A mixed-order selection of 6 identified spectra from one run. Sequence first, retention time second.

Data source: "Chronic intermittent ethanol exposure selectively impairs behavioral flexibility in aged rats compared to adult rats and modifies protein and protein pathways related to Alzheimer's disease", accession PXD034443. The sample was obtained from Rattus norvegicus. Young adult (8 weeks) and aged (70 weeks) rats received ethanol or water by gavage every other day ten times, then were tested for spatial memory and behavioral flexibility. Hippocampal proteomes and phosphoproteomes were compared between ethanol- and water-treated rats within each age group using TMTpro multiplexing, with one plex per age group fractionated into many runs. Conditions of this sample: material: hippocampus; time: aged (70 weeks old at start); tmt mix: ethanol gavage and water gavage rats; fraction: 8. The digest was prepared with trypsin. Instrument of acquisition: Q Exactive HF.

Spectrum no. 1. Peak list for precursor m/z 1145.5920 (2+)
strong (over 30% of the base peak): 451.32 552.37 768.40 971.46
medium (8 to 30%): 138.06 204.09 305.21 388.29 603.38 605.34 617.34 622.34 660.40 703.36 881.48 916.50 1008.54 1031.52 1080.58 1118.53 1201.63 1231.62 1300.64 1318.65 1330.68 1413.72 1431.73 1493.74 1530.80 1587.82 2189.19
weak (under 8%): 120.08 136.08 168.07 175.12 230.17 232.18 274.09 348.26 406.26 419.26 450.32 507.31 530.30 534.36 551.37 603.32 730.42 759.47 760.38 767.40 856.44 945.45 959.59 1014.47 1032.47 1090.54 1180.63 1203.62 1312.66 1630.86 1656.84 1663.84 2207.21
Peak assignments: 451.32 y1 | 552.37 y2 | 703.36 y3 | 760.38 y4 | 406.26 b1 | 507.31 b2 | 622.34 b3 | 856.44 b5 | 971.46 b6 | 1118.53 b7 | 1231.62 b8 | 1318.65 b9 | 1431.73 b10 | 1530.80 b11 | 1587.82 b12 | 534.36 y2-H2O | 1300.64 b9-H2O | 1413.72 b10-H2O | 1090.54 a7 | 1203.62 a8 | 120.08 imm(F) | 305.21 cleaved tag
Match: (+304.21)-TTDFSDFLSIVGC(+47.98)TK(+304.21)
Confidence in the match: probable, 90%
Recorded at 105.1 min

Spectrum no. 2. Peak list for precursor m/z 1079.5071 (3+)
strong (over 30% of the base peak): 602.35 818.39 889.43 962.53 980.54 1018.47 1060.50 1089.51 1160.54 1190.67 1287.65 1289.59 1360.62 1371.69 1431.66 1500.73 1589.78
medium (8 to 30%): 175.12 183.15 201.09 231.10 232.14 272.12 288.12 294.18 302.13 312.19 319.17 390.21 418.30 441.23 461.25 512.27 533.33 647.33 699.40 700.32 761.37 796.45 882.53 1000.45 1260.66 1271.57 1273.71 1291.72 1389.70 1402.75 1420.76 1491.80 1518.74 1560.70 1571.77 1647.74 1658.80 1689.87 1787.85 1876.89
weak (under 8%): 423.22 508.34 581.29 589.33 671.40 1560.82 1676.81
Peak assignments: 175.12 y1 | 232.14 y2 | 319.17 y3 | 390.21 y4 | 461.25 y5 | 647.33 y6 | 761.37 y7 | 818.39 y8 | 889.43 y9 | 1018.47 y10 | 1089.51 y11 | 1160.54 y12 | 1289.59 y13 | 1360.62 y14 | 1431.66 y15 | 1560.70 y16 | 1647.74 y17 | 418.30 b1 | 533.33 b2 | 700.32 b3 | 1389.70 b10 | 1518.74 b11 | 1589.78 b12 | 1676.81 b13 | 1876.89 b15 | 1000.45 y10-H2O | 1271.57 y13-H2O | 602.35 b3-H3PO4 | 699.40 b4-H3PO4 | 796.45 b5-H3PO4 | 980.54 b7-H3PO4 | 1060.50 b7-H2O | 1190.67 b9-H3PO4 | 1291.72 b10-H3PO4 | 1371.69 b10-H2O | 1420.76 b11-H3PO4 | 1500.73 b11-H2O | 1491.80 b12-H3PO4 | 1571.77 b12-H2O | 1658.80 b13-H2O | 1787.85 b14-H2O | 201.09 internal EA | 231.10 internal TE | 272.12 internal EAA | 288.12 internal EAS | 294.18 internal PIT-H2O | 302.13 internal TEA | 312.19 internal PIT | 441.23 internal PITE | 512.27 internal PITEA | 589.33 internal PPPSPI
Match: (+304.21)-LDS(+79.97)PPPSPITEASEAAEAAEAGNWAASGR
Confidence in the match: secure, 99%
Recorded at 99.1 min

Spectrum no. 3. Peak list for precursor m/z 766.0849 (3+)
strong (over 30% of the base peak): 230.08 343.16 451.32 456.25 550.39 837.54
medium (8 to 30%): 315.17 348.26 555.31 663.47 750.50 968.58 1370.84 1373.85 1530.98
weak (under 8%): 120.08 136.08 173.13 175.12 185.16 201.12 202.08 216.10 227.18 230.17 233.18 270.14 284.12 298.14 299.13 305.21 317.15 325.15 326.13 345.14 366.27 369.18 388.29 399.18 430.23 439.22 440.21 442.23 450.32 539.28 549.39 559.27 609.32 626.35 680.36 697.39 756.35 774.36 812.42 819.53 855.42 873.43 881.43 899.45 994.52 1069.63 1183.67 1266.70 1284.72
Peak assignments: 451.32 y1 | 550.39 y2 | 663.47 y3 | 750.50 y4 | 837.54 y5 | 968.58 y6 | 1069.63 y7 | 1183.67 y8 | 1284.72 y9 | 230.08 b2 | 343.16 b3 | 456.25 b4 | 555.31 b5 | 626.35 b6 | 697.39 b7 | 812.42 b8 | 899.45 b9 | 819.53 y5-H2O | 1266.70 y9-H2O | 325.15 b3-H2O | 439.22 b4-NH3 | 609.32 b6-NH3 | 680.36 b7-NH3 | 881.43 b9-H2O | 994.52 b10-H2O | 202.08 a2 | 315.17 a3 | 173.13 internal SI-CO | 201.12 internal SI | 216.10 internal TN | 227.18 internal LL | 299.13 internal TNT-H2O | 317.15 internal TNT | 345.14 internal AADS | 430.23 internal ITNT | 305.21 cleaved tag
Match: NDLLVAADSITNTMSSLVK(+304.21)
Confidence in the match: secure, 99%
Recorded at 100.5 min

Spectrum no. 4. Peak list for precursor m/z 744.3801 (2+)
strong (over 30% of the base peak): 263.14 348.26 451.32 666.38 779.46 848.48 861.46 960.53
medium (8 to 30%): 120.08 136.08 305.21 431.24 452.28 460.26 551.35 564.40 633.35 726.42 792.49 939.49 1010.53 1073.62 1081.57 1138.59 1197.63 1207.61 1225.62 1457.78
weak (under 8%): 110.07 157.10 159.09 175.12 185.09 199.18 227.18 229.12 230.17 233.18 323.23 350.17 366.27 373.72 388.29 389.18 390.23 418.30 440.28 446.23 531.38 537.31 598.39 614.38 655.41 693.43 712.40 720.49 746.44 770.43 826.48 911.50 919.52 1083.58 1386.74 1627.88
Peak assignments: 263.14 y2 | 350.17 y3 | 452.28 b1 | 551.35 b2 | 666.38 b3 | 779.46 b4 | 939.49 b5 | 1010.53 b6 | 1081.57 b7 | 1138.59 b8 | 1225.62 b9 | 389.18 y4-H2O | 1207.61 b9-H2O | 911.50 a5 | 1197.63 a9 | 157.10 internal SP-CO | 185.09 internal SP | 229.12 internal DL | 120.08 imm(F) | 305.21 cleaved tag
Match: (+304.21)-FVDLC(+57.02)AAGSPF
Confidence in the match: secure, 99%
Recorded at 99.6 min

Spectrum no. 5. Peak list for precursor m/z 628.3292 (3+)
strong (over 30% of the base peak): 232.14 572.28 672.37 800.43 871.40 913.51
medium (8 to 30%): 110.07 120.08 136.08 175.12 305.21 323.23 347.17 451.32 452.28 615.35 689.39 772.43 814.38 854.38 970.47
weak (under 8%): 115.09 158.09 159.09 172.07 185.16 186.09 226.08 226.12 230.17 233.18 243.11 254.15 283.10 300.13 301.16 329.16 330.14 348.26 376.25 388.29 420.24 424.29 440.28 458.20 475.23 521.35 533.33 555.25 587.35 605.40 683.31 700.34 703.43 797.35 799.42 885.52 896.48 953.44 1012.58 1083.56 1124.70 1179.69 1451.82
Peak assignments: 175.12 y1 | 232.14 y2 | 347.17 y3 | 475.23 y4 | 572.28 y5 | 700.34 y6 | 814.38 y7 | 871.40 y8 | 970.47 y9 | 1083.56 y10 | 452.28 b1 | 615.35 b2 | 672.37 b3 | 800.43 b4 | 913.51 b5 | 1012.58 b6 | 158.09 y1-NH3 | 329.16 y3-H2O | 330.14 y3-NH3 | 458.20 y4-NH3 | 555.25 y5-NH3 | 683.31 y6-NH3 | 797.35 y7-NH3 | 854.38 y8-NH3 | 953.44 y9-NH3 | 896.48 b5-NH3 | 424.29 a1 | 587.35 a2 | 772.43 a4 | 885.52 a5 | 172.07 internal GN | 186.09 internal GQ | 226.12 internal QP | 243.11 internal NQ | 300.13 internal GNQ | 120.08 imm(F) | 136.08 imm(Y) | 305.21 cleaved tag
Match: (+304.21)-FYGQLVGNQPQN(+0.98)GR
Confidence in the match: secure, 99%
Recorded at 62.4 min

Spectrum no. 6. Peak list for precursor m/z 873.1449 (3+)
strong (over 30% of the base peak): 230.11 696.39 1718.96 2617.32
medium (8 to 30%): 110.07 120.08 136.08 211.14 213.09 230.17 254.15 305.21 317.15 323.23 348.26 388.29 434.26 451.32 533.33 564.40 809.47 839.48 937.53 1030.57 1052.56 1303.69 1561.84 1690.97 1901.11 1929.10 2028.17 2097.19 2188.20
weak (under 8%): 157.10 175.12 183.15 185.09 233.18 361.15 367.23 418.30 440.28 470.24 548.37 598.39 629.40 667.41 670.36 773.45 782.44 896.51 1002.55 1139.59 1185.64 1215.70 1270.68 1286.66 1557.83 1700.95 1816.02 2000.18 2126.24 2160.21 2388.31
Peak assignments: 230.11 y2 | 317.15 y3 | 434.26 b1 | 533.33 b2 | 696.39 b3 | 809.47 b4 | 937.53 b5 | 1052.56 b6 | 1139.59 b7 | 1286.66 b8 | 1718.96 b9 | 1816.02 b10 | 1929.10 b11 | 2028.17 b12 | 2188.20 b13 | 2388.31 b15 | 213.09 y2-NH3 | 1700.95 b9-H2O | 1690.97 a9 | 1901.11 a11 | 2000.18 a12 | 2160.21 a13 | 157.10 internal SP-CO | 183.15 internal PL-CO | 185.09 internal SP | 211.14 internal PL | 361.15 internal C(+57.02)IS | 470.24 internal PLVC(+57.02) | 667.41 internal SFK(+304.21) | 670.36 internal PLVC(+57.02)IS | 782.44 internal DSFK(+304.21) | 120.08 imm(F) | 136.08 imm(Y) | 305.21 cleaved tag
Match: (+304.21)-EVYLQDSFK(+304.21)PLVC(+57.02)ISPN
Confidence in the match: secure, 99%
Recorded at 92.7 min